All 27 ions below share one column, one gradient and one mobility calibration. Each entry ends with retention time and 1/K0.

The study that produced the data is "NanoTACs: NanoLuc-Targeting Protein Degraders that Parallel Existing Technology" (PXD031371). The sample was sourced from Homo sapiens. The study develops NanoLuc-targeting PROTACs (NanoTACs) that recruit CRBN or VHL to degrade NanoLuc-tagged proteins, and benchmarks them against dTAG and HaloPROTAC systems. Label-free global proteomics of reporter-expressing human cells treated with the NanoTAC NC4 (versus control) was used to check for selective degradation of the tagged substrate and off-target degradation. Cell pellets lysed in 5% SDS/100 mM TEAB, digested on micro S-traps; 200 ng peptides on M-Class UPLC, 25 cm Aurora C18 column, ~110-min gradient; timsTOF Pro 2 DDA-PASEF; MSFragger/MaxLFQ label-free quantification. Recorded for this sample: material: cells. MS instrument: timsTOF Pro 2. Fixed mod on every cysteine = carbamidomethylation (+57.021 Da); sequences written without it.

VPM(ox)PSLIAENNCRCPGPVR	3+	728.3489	62.7	0.908
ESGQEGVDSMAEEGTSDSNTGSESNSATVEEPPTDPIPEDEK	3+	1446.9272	78.9	1.187
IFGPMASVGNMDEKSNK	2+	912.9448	62.0	1.105
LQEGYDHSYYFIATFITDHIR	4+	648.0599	107.4	0.899
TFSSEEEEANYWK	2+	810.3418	67.4	1.007
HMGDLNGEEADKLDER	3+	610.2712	46.7	0.873
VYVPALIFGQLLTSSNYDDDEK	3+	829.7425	113.8	0.977
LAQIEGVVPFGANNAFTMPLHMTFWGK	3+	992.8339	111.8	1.045
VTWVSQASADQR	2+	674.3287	50.0	0.941
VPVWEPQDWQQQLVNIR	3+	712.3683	103.0	0.929
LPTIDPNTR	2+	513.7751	52.2	0.845
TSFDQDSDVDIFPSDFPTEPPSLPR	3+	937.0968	105.4	0.958
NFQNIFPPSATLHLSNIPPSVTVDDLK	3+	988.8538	104.1	1.044
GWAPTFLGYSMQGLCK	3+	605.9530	102.1	0.898
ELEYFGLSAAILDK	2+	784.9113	103.6	1.041
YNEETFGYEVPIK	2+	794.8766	81.3	1.023
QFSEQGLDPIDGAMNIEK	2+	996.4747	91.3	1.128
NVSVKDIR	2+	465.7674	14.1	0.790
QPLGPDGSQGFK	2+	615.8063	47.7	0.895
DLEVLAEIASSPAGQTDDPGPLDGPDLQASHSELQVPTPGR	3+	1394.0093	106.0	1.196
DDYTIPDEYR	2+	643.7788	66.5	0.923
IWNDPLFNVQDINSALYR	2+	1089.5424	108.6	1.204
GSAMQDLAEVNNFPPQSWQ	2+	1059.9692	102.1	1.178
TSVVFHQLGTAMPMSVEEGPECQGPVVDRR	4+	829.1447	86.0	0.990
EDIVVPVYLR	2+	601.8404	87.4	0.906
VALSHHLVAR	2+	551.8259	34.4	0.891
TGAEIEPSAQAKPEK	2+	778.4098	35.1	0.987